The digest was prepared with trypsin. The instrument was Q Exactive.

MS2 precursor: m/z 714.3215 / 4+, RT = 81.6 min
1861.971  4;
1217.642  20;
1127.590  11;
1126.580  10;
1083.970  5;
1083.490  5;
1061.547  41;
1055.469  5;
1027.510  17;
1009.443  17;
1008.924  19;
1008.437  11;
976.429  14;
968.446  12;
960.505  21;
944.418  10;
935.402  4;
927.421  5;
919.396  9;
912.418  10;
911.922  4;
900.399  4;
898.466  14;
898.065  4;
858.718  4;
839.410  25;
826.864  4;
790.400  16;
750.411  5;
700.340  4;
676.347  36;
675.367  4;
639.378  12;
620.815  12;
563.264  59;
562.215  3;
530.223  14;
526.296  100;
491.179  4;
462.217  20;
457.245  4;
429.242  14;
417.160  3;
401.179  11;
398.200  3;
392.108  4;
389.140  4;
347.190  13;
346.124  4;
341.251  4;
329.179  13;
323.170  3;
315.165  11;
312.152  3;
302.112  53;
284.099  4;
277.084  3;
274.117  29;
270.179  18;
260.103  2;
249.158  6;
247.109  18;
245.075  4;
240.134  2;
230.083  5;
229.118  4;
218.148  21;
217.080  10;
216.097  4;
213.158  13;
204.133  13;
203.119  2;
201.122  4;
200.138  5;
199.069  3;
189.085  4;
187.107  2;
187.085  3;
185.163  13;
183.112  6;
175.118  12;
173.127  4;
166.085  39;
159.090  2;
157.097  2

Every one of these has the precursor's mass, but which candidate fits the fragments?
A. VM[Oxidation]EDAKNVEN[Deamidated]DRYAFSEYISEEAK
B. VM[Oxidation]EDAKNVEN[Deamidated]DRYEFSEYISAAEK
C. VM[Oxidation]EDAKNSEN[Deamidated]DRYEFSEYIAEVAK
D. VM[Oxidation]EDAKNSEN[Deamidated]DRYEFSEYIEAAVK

VM[Oxidation]EDAKNVEN[Deamidated]DRYAFSEYISEEAK (A).

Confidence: 90%
Fragment annotation:
183.112: b2-CH4SO+
200.138: y2-H2O+
201.122: y2-NH3+
218.148: y2+
247.109: b2+
312.152: b3-CH4SO+
315.165: DAK internal
329.179: y3-H2O+
346.124: SEE internal
347.190: y3+
392.108: M[Oxidation]ED internal
417.160: SEEA internal
491.179: b4+
562.215: b5+
563.264: y5+
676.347: y6+
826.864: b14++
839.410: y7+
900.399: b15++
911.922: y15++
935.402: b16-NH3++
968.446: y8+
976.429: y16++
1008.437: b17++
1055.469: y9+
1083.490: b10-CH4SO+